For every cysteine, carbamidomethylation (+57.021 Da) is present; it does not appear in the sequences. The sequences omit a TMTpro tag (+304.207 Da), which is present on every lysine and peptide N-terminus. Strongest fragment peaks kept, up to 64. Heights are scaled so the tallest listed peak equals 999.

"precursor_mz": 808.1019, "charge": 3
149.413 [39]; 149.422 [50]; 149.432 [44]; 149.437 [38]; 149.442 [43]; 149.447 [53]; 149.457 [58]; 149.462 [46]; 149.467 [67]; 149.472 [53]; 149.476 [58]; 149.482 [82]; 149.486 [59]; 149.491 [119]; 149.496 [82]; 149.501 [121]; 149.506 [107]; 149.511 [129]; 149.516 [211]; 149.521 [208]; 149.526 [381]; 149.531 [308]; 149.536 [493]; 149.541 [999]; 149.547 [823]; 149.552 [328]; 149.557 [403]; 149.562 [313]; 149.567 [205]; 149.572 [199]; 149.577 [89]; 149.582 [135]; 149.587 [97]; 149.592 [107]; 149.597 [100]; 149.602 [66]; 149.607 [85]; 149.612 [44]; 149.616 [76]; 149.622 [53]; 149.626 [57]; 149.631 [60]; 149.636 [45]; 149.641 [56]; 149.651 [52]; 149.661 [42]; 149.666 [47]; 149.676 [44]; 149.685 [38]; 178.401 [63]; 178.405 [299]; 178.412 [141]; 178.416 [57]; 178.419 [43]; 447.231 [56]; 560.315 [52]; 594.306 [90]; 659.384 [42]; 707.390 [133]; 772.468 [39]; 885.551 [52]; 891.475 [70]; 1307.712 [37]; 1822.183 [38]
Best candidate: SSDLPSPQGSNYLIVLGSQR, 0.90
Formula: C99[13C]7H173N27[15N]2O35 | Theoretical neutral mass: 2421.2824 Da | Share of listed intensity explained: 6% | Backbone bonds with an ion: 8 of 19 | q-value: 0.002 | Measured neutral mass: 2421.284 Da | Cleavage: one end was not made by the enzyme | Stretches of unproven order: S1-D3, P5-S6, P7-Y12, G17-R20
Ion assignments:
447.23  y4
560.32  y5
594.31  b3
659.38  y6
707.39  b4
772.47  y7
885.55  y8
891.48  b6

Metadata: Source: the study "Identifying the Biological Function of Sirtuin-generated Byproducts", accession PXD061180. Sample from Homo sapiens. The sample: strain: HCT116; material: cell lysate; extract: soluble fraction after 48-58 °C heat gradient; multiplexed treatments: water control, O-acetyl-ADP-ribose, ADP-ribose, nicotinamide, NAD, AMP (1 mM each). Protease: trypsin. Note that the data were acquired on Orbitrap Fusion Lumos with HCD fragmentation.